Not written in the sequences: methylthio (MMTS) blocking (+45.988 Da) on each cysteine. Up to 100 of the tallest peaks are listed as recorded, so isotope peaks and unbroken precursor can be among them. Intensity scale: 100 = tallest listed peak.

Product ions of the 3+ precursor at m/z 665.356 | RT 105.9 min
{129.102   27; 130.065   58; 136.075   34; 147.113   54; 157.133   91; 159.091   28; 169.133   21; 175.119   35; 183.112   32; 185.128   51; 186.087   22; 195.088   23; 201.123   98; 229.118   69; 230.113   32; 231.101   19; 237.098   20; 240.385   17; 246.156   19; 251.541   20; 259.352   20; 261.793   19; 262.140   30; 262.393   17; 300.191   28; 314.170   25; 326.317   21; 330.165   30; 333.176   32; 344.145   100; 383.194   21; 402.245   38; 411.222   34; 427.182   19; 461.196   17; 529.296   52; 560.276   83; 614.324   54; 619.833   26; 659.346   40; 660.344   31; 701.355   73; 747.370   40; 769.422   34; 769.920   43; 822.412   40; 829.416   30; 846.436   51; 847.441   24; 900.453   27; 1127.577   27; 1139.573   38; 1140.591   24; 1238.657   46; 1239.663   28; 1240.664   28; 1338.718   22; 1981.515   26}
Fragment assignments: 344.145: b3 | 201.123: a2 | 229.118: b2 | 147.113: y1 | 529.296: y5 | 846.436: y8 | 1238.657: y12 | 769.920: y15 2+ isotope | 747.370: y7 | 1139.573: y11 | 769.422: y15 2+ | 333.176: y3 | 262.140: y2 | 829.416: y8-NH3 | 330.165: int DIT | 1239.663: y12 isotope | 1240.664: y12 2nd isotope | 300.191: int TVV | 129.102: y1-H2O | 619.833: y12 2+ | 847.441: y8 isotope | 383.194: int PVAD
Best candidate: LDDITVVVGHVVSMPVADK - 0.99
Mods: none
Chemical formula: C88H148N22O28S
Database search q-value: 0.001
Observed mass: 1993.046 Da

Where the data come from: Origin (species): Marchantia polymorpha. The digesting enzyme was trypsin. Precursors were fragmented using HCD; instrument: Orbitrap Exploris 480.